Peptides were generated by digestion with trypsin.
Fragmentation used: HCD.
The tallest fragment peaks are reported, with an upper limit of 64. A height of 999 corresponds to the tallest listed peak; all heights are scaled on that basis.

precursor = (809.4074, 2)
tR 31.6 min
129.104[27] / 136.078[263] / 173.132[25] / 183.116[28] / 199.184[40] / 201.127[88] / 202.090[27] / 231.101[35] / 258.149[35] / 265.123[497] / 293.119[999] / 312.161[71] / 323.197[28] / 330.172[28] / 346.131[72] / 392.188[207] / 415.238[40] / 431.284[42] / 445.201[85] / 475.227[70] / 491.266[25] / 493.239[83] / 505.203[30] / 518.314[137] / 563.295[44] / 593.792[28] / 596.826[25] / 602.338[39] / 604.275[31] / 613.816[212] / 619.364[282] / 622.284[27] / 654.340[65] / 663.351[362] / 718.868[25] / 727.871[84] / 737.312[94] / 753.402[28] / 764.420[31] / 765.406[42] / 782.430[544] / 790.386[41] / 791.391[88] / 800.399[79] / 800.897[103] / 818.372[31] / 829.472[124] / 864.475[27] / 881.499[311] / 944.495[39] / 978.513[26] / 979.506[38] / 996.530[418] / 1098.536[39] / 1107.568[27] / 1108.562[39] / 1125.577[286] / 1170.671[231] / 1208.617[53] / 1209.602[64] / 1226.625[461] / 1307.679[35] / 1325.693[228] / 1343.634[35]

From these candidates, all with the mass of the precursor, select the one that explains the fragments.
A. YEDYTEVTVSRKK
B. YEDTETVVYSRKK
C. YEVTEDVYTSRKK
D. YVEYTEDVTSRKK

YEVTEDVYTSRKK, candidate C. Matched b and y fragment ions: 5 for A, 5 for B, 14 for C and 5 for D.

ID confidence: very strong
Ions assigned:
imm. Y: 136.08
a2: 265.12
b2: 293.12
b3: 392.19
b4-H2O: 475.23
b4: 493.24
y9++: 563.30
y10++: 613.82
b5: 622.28
y11-H2O++: 654.34
y11++: 663.35
y12-H2O++: 718.87
y12++: 727.87
b6: 737.31
y6-NH3: 765.41
parent-H2O++: 800.40
parent-NH3++: 800.90
b7-H2O: 818.37
y7-NH3: 864.48
y7: 881.50
y8-H2O: 978.51
y8-NH3: 979.51
y8: 996.53
y9-H2O: 1107.57
y9-NH3: 1108.56
y9: 1125.58
y10-H2O: 1208.62
y10-NH3: 1209.60
y10: 1226.63
y11-H2O: 1307.68
y11: 1325.69
b11: 1343.63